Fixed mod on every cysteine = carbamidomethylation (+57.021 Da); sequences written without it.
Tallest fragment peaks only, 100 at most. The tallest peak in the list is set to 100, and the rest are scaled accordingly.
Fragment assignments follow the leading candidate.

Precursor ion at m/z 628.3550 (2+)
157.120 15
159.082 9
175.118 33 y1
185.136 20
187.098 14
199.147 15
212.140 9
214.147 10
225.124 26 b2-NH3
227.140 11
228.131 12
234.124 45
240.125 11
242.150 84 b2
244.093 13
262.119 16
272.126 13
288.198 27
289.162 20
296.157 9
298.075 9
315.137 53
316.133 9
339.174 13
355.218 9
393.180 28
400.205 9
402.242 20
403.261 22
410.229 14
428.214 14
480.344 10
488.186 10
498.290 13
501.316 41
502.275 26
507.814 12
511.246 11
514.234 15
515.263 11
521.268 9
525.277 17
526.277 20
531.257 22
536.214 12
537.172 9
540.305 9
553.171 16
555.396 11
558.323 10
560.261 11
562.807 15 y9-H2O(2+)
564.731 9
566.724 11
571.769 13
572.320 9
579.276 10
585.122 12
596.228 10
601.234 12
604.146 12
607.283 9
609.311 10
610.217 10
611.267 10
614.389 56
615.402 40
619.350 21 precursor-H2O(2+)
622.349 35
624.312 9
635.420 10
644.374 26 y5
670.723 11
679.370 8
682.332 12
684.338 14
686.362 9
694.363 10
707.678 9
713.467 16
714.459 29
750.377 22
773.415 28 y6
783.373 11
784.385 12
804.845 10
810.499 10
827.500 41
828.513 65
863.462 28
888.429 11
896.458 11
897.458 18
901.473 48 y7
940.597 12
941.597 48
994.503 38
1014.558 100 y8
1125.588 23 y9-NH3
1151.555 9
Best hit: IQLQELQDLR
How sure: very strong
Mods: none
Bond coverage: 5 of 9
Protein match: Uncharacterized protein (TGME49_208400, S8GUV7)
Location: 1000-1009
Measured neutral mass: 1254.695 Da

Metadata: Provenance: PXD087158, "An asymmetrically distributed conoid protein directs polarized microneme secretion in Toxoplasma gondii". Material from Toxoplasma gondii ME49 was analysed. Sample conditions: extract: streptavidin enrichment of biotinylated proteins, in-gel tryptic digest. Digestion protease: trypsin.